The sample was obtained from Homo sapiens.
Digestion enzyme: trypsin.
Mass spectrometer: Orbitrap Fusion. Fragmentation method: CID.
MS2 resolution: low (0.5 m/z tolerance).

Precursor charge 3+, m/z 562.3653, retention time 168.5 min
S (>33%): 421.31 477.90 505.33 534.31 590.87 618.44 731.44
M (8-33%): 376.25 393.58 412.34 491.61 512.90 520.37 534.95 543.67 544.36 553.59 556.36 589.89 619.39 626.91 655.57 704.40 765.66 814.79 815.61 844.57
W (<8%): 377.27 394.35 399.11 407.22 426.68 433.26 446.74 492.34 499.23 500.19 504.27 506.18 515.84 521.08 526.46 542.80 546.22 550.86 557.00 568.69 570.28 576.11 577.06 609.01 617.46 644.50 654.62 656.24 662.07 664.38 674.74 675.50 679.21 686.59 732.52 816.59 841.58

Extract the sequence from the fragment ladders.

Precursor: m/z 562.3653; charge: 3+; neutral mass: 1684.074 Da.

From the C-terminus, the y series, with water plus one proton (19.018) as its origin:
y1 376.25: +357.23 = K(+229.16)
y2 505.33: +129.08 = E
y3 618.44: +113.11 = L/I
y4 731.44: +113.00 = L/I
y5 844.57: +113.13 = L/I
Delta mass, final y ion to intact peptide (MH+): 840.51 = unidentified residues

b ladder as read from the N-terminus, with a proton (1.007) as the base:
b(n) 704.40: +703.39 = unidentified residues
b(n) 841.58: +137.18 = H

So far the sequence reads [gap 703.39]HLLLEK[+229.1629], with masses in place of the unread parts. Read L as L or I.

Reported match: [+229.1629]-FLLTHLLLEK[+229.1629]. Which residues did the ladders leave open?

- [+229.1629]-FLLT: calculated 703.447, observed 703.39
Calculated mass 1684.069 Da; observed 1684.074 Da.

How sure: 0.99
Fragment ions: 376.25 -> y1; 505.33 -> y2; 618.44 -> y3; 731.44 -> y4; 844.57 -> y5; 491.61 -> y6^2; 704.40 -> b4; 841.58 -> b5; 421.31 -> b5^2; 477.90 -> b6^2; 534.31 -> b7^2; 590.87 -> b8^2; 655.57 -> b9^2; 412.34 -> b5-18^2; 556.36 -> p-18^3; 506.18 -> y2+i; 619.39 -> y3+i; 732.52 -> y4+i